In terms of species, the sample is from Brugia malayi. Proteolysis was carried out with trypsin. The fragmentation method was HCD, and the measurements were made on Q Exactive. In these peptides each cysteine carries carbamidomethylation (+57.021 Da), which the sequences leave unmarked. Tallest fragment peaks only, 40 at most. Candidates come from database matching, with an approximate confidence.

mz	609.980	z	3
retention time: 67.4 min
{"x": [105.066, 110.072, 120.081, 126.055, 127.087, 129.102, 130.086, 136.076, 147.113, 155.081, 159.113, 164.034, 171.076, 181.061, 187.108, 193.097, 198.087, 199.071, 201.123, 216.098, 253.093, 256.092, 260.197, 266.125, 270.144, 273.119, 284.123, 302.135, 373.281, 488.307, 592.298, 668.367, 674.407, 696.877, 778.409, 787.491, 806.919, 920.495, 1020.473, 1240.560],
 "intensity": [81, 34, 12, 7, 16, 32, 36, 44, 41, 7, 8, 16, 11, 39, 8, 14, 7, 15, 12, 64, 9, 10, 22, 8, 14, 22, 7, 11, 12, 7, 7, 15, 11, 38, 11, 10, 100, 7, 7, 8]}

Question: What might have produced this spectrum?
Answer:
* SQGYGPADHQISVDILK | confident, 99%

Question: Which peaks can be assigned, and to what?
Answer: Imm-H = 110.07, int. GP-CO = 127.09, y1-H2O = 129.10, y1-NH3 = 130.09, Imm-Y = 136.08, y1 = 147.11, int. GP = 155.08, int. SV-CO = 159.11, int. SV = 187.11, b2-H2O = 198.09, b2-NH3 = 199.07, int. IS = 201.12, b2 = 216.10, int. DH = 253.09, b3-NH3 = 256.09, y2 = 260.20, int. HQ = 266.13, b3 = 273.12, int. PAD = 284.12, int. SVD = 302.14, y3 = 373.28, y4 = 488.31, y12++ = 668.37, y6 = 674.41, y13++ = 696.88, y14++ = 778.41, y7 = 787.49, y15++ = 806.92

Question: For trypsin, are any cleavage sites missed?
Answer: None present.

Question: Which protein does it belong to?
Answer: Sex-regulated protein janus-B (bma-phip-1.2, A0A0H5SAA7), residues 85 to 101.

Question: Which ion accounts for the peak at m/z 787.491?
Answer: m/z 787.491 corresponds to y7, i.e. the last 7 residues (ISVDILK), charge 1+.